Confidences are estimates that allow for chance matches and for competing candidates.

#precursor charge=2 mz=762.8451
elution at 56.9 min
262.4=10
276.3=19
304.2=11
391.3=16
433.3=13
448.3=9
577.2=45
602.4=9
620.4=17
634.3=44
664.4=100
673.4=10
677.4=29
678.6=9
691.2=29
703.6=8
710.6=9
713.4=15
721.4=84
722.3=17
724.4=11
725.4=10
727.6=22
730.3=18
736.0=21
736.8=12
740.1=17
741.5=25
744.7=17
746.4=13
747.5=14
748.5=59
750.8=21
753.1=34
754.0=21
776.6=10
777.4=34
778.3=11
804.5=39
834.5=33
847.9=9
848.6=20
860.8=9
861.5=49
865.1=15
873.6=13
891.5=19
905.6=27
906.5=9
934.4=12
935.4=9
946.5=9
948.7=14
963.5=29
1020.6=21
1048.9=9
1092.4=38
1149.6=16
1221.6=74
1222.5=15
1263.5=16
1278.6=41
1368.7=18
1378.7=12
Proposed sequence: (+57.02)-VFEEDALSWEDK
Chance of being right: 0.55
Other candidates: VFEEDALSWE(+57.02)DK (0.10); VFE(+57.02)EDALSWEDK (0.05)
The site of the modification is ambiguous.
Explained peaks (first sequence): 262.4 [y2], 276.3 [a2], 304.2 [b2], 391.3 [y3], 433.3 [b3], 577.2 [y4], 664.4 [y5], 677.4 [b5], 730.3 [b6-H2O], 748.5 [b6], 777.4 [y6], 778.3 [y6 M+1], 848.6 [y7], 861.5 [b7], 946.5 [y8-NH3], 948.7 [b8], 963.5 [y8], 1092.4 [y9], 1221.6 [y10], 1222.5 [y10 M+1], 1263.5 [b10], 1368.7 [y11], 1378.7 [b11]

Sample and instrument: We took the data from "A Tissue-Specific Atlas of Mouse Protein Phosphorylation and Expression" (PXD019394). Organism of origin: Mus musculus. The sample: run type: fraction series; material: brain; extract: whole proteome, in-gel tryptic digest; fraction: 1. Enzyme used for proteolysis: trypsin. The measurements used LTQ Orbitrap as the mass spectrometer and CID for fragmentation. The fragment scans are low resolution (about ±0.5 m/z).